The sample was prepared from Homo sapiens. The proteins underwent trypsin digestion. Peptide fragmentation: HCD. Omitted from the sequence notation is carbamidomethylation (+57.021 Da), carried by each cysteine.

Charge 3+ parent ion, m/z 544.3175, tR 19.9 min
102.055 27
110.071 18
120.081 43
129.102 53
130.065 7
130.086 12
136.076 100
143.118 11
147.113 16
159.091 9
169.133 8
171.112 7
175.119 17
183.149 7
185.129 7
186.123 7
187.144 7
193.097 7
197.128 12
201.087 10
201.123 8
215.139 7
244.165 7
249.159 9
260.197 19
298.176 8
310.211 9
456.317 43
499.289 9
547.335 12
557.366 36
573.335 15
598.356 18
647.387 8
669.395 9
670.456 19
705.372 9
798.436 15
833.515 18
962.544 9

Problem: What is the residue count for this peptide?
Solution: It contains 15 residues.

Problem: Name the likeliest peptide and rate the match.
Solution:
1) GKALEVAEYLTPVLK [99%]

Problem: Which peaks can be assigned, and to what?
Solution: imm E 102.055 | b3-18^2+ 120.081 | y1-18 129.102 | y1-17 130.086 | imm Y 136.076 | internal-VA-28 143.118 | y1 147.113 | internal-PV-28 169.133 | internal-VA 171.112 | internal-AL 185.129 | b2 186.123 | internal-LT-28 187.144 | internal-PV 197.128 | internal-AE 201.087 | internal-LT 215.139 | y2 260.197 | internal-TPV 298.176 | internal-PVL 310.211 | y4 456.317 | b5 499.289 | y5 557.366 | b6 598.356 | b7 669.395 | y6 670.456 | b8 798.436 | y7 833.515 | y8 962.544

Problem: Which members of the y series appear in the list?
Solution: y1, y2, y4, y5, y6, y7 and y8.

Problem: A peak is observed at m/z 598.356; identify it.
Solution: The ion observed at m/z 598.356 is b6. It represents the first 6 residues (GKALEV), charge 1+.

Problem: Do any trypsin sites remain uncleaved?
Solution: The count is 1, after K2.

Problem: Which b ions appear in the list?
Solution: b2, b5, b6, b7 and b8.